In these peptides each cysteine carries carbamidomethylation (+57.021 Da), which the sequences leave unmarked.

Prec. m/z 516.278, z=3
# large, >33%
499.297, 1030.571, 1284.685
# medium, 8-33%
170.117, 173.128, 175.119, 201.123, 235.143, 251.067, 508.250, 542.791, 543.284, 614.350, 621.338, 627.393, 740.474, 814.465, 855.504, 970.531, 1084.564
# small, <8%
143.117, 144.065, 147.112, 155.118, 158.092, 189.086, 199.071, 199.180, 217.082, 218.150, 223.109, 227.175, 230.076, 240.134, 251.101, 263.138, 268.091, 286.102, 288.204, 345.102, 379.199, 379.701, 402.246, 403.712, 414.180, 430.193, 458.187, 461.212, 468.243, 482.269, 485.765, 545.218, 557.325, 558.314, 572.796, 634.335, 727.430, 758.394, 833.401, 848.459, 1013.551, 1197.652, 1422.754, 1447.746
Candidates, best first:
1. VYSLNDDLKPAK[Formyl]R - very likely
Calculated mass: 1545.8151 Da; Intensity explained: 57%; Protein match: Complement C5 (C5, P01031); Taxon: Homo sapiens; Observed mass: 1545.812 Da
Interpreted peaks:
158.092: y(1)-NH3+
173.128: int(SL-CO)
175.119: y(1)+
201.123: int(SL)
223.109: int(YS-CO)
230.076: int(ND)
235.143: a(2)+
251.101: int(YS)
263.138: b(2)+
345.102: int(NDD)
402.246: y(3)+
430.193: int(SLND)
458.187: int(LNDD)
482.269: y(4)-NH3+
485.765: y(8)++
499.297: y(4)+
542.791: y(9)++
627.393: y(5)+
634.335: y(11)-NH3++
740.474: y(6)+
855.504: y(7)+
970.531: y(8)+
1084.564: y(9)+
1197.652: y(10)+
1284.685: y(11)+
1447.746: y(12)+

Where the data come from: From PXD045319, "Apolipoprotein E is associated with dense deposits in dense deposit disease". Sample from Homo sapiens. Sample conditions: material: laser-microdissected glomeruli (FFPE kidney biopsy); clinical group: dense deposit disease. Digestion was done with trypsin.